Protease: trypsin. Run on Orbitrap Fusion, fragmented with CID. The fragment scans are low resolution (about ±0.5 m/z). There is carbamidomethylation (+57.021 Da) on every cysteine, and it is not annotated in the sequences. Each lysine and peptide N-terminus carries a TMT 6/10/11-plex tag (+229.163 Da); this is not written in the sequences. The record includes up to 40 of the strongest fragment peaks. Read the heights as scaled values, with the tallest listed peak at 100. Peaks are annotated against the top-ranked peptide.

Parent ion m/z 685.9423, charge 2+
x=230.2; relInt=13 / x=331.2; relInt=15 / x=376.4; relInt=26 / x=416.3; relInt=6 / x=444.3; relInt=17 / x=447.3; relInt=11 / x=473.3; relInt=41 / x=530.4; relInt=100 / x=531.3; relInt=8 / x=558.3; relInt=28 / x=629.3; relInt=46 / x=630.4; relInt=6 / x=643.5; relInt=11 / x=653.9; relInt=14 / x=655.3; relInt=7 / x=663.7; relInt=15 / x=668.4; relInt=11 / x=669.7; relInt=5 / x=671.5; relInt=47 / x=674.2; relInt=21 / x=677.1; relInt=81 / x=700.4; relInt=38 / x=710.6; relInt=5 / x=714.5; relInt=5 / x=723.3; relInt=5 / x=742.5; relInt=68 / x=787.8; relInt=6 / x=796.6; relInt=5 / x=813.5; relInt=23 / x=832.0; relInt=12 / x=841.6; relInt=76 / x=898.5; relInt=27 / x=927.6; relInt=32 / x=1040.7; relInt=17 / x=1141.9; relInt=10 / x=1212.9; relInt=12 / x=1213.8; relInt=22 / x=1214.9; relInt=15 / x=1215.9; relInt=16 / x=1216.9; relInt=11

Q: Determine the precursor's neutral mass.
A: From (m/z − 1.00728) × 2 we get 1369.870 Da.

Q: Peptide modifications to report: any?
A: Nope.

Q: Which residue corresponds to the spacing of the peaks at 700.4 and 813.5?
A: The spacing of 113.1 matches leucine or isoleucine (L/I), whose residue mass is 113.1.

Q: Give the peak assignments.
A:
mz,ion
376.4,y1 +K
473.3,y2 +P
629.3,y4 +VG
700.4,y5 +A
813.5,y6 +L
927.6,y7 +N
1040.7,y8 +I
331.2,b1 +T
444.3,b2 +I
558.3,b3 +N
671.5,b4 +L
742.5,b5 +A
841.6,b6 +V
898.5,b7 +G
796.6,y6-NH3
416.3,a2
643.5,a4
714.5,a5
530.4,y3 or a3
677.1,precursor-H2O²⁺
630.4,y4 M+1

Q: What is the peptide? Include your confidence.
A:
1) TINLAVGPK (99%)

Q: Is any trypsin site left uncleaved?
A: None.

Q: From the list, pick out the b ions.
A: b1, b2, b3, b4, b5, b6 and b7.

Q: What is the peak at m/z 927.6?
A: Assignment for m/z 927.6: y7, i.e. the last 7 residues (NLAVGPK), charge 1+.

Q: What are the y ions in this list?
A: y1, y2, y4, y5, y6, y7 and y8.